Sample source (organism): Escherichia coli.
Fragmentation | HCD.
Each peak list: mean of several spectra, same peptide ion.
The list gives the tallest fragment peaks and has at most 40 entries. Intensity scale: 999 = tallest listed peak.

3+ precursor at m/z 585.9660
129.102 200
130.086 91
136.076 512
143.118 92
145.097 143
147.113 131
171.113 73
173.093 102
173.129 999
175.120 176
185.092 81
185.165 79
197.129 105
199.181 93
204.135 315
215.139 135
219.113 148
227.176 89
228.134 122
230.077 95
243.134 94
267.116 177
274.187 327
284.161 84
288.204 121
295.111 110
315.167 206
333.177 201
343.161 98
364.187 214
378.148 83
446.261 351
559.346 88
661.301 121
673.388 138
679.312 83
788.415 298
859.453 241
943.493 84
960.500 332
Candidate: SLYMTTVTADNILEGK - 99%
Modifications: none | Elemental formula: C76H126N18O27S | Cleavages seen: 10 of 15 | Protein's organism: Escherichia coli | Order not fixed by the main ion series: S1-Y3, M4-V7
Annotation:
- 129.102: y1-H2O
- 130.086: y1-NH3
- 136.076: immonium Y
- 145.097: int(TA-CO)
- 147.113: y1
- 173.093: int(TA)
- 173.129: a2
- 199.181: int(IL-CO)
- 204.135: y2
- 215.139: int(LE-CO)
- 227.176: int(IL)
- 228.134: int(NI)
- 230.077: int(DN)
- 243.134: int(LE)
- 267.116: int(YM-CO)
- 295.111: int(YM)
- 315.167: y3-H2O
- 333.177: y3
- 343.161: int(DNI)
- 364.187: b3
- 446.261: y4
- 559.346: y5
- 673.388: y6
- 679.312: b6-H2O
- 788.415: y7
- 859.453: y8
- 960.500: y9